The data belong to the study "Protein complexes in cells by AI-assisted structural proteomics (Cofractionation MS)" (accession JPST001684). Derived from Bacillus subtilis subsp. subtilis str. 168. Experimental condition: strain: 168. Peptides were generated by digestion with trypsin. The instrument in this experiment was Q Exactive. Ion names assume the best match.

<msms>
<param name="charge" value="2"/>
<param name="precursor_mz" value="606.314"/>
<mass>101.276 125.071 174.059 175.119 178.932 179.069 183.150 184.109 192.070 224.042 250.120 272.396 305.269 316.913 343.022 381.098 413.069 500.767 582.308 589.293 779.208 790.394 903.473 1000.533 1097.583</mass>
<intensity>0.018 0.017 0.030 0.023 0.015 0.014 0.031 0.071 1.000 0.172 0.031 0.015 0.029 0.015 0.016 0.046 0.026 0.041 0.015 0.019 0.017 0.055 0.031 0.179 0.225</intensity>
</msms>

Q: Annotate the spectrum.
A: 175.119 [y1 +R] | 790.394 [y6] | 903.473 [y7 +I] | 1000.533 [y8 +P] | 500.767 [y8++] | 1097.583 [y9 +P] | 184.109 [a2]

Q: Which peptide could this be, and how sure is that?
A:
- NPPINEQMLR (prob. 99%)